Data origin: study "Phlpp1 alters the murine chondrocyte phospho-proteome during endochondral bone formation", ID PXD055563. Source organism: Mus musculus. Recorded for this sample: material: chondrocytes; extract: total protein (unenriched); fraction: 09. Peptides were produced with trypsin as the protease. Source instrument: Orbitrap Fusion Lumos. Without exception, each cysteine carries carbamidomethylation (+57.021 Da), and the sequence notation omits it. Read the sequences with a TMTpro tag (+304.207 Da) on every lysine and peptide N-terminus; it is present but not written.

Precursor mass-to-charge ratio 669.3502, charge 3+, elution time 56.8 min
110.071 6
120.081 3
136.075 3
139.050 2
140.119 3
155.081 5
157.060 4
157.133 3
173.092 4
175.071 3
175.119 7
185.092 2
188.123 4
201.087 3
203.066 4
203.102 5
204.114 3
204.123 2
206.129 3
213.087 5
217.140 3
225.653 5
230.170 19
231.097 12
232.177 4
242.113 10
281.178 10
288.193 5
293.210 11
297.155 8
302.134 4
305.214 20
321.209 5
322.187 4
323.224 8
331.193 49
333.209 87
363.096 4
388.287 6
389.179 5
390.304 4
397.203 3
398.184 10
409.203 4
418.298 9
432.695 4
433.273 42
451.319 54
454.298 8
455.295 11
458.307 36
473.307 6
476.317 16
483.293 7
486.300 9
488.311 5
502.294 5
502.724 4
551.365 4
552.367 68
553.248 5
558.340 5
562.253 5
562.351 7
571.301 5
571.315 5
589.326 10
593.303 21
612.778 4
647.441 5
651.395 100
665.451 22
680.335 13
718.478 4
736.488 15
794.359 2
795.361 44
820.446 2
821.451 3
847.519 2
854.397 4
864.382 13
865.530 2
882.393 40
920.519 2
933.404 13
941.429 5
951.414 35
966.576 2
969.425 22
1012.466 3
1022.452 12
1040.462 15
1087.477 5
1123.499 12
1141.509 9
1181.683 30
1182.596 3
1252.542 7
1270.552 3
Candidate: QCSDSSATEALTK [near certain]
Precursor mass error: +0.2 ppm
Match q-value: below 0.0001
Protein match: Stalled ribosome sensor GCN1 (Gcn1, E9PVA8)
Taxon: Mus musculus
Neutral mass: 2005.029 Da
Order not shown by the fragments: none
Peak identities:
- y1, 451.319
- y2, 552.367
- y3, 665.451
- y4, 736.488
- y5, 865.530
- y6, 966.576
- b1, 433.273
- b2, 593.303
- b3, 680.335
- b4, 795.361
- b5, 882.393
- b6, 969.425
- b7, 1040.462
- b8, 1141.509
- b9, 1270.552
- y3-H2O, 647.441
- y4-H2O, 718.478
- y5-H2O, 847.519
- b5-H2O, 864.382
- b6-H2O, 951.414
- b7-H2O, 1022.452
- b8-H2O, 1123.499
- b9-H2O, 1252.542
- a5, 854.397
- a6, 941.429
- a7, 1012.466
- int ATE, 302.134
- int CSD, 363.096
- tag ion, 305.214